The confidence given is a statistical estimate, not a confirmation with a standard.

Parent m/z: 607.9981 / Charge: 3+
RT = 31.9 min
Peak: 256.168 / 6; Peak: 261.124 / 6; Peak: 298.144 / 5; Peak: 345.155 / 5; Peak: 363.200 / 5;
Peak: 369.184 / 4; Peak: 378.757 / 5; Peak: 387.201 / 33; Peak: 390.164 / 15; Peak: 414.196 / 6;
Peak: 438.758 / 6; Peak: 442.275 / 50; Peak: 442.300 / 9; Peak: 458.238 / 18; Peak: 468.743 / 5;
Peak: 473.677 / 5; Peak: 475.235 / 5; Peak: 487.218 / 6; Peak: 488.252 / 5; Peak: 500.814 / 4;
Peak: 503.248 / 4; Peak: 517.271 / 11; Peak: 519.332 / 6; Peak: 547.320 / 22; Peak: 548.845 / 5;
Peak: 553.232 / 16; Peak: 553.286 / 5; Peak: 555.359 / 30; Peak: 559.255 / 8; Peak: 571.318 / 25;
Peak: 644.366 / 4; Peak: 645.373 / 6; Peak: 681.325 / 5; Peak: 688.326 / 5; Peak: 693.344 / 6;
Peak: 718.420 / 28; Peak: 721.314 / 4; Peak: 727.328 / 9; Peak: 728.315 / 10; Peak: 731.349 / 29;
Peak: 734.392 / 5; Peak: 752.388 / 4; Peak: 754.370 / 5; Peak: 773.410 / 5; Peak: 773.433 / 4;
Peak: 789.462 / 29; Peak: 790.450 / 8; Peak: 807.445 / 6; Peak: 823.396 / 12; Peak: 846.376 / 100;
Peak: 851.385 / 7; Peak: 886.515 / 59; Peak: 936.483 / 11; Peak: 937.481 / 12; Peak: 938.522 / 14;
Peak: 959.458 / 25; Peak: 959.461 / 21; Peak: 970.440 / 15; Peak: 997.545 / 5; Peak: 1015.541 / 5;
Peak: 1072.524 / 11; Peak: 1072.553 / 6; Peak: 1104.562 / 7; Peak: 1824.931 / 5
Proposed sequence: LAAKYPYEPAYLPVAR - 0.99
PTMs: none; Formula: C88H132N20O22; Calculated monoisotopic mass: 1820.9825 Da; Intensity explained: 39%; Backbone bonds with an ion: 9 of 15; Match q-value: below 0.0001
Marked peaks: b3 256.168, internal AKY 363.200, internal PYE 390.164, y4 442.275, b8++ 468.743, internal PYEP 487.218, b9++ 517.271, b5 547.320, y5 555.359, b6 644.366, y6 718.420, internal PYEPAY 721.314, y7 789.462, b7 807.445, y8 886.515, b8 936.483, b8 iso1 937.481, y9-H2O 997.545, y9 1015.541, b10 1104.562
Probably mixed in: AALIDC[Carbamidomethyl]LAPDR, charge 2, m/z 607.82; its peaks: y5 571.318, y6 731.349, y7 846.376, y8 959.458

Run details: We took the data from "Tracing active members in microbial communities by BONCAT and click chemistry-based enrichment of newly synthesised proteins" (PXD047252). Organisms in this study: Saccharomyces cerevisiae and Escherichia coli str. K-12 substr. W3110. Sample details: extract: newly synthesised protein eluate (amino acid-blocked streptavidin beads). Digest: trypsin. These spectra were measured on Bruker Daltonics timsTOF series.